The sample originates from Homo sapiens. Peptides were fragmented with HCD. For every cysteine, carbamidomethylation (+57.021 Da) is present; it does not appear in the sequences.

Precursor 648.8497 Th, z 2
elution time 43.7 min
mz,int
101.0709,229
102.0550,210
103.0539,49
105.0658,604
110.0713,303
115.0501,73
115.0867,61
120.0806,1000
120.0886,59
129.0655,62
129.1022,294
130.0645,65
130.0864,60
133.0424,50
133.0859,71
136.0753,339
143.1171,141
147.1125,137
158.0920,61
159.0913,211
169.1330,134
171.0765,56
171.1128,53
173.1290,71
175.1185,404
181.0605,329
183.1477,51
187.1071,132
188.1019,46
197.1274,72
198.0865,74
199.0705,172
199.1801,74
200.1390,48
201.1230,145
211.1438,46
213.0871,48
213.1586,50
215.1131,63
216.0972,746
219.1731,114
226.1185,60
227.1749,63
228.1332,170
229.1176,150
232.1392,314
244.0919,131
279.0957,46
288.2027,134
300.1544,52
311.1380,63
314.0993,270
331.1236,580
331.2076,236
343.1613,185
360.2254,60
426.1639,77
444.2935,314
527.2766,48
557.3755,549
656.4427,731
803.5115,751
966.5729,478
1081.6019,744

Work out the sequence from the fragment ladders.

Precursor (2+) at m/z 648.8497: neutral mass 1295.685 Da.

Take water plus a proton (19.018) as the start and read the y series from the C-terminus:
y1 175.1185: +156.1007 = R
y2 232.1392: +57.0207 = G
y3 331.2076: +99.0684 = V
y4 444.2935: +113.0859 = L/I
y5 557.3755: +113.0820 = L/I
y6 656.4427: +99.0672 = V
y7 803.5115: +147.0688 = F
y8 966.5729: +163.0614 = Y
y9 1081.6019: +115.0290 = D
From the end of the y ladder to the whole peptide (MH+): 215.09 = a gap that could be N + T, or Q + S

b series, read from the N-terminus, beginning at a proton (1.007):
b2 216.0972: +215.0899 = a gap that could be N + T, or Q + S
b3 331.1236: +115.0264 = D

What the steps support is <gap 215.0899>DYFVLLVGR; they leave the rest open. Any L could be I.

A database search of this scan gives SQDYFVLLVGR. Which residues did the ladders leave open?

215.0899 Da is SQ, whose residues add up to 215.091.
Its calculated mass is 1295.687 Da, and the precursor gives 1295.685.

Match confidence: 0.99
Peaks accounted for: 101.0709 imm Q, 120.0806 imm F, 136.0753 imm Y, 158.0920 y1-NH3, 175.1185 y1, 188.1019 a2, 198.0865 b2-H2O, 199.0705 b2-NH3, 199.1801 internal LL-CO, 213.1586 internal VL, 215.1131 y2-NH3, 216.0972 b2, 227.1749 internal LL, 232.1392 y2, 244.0919 internal QD, 279.0957 internal DY, 311.1380 internal YF, 314.0993 b3-NH3, 331.1236 b3, 331.2076 y3, 360.2254 internal FVL, 426.1639 internal DYF, 444.2935 y4, 557.3755 y5, 656.4427 y6, 803.5115 y7, 966.5729 y8, 1081.6019 y9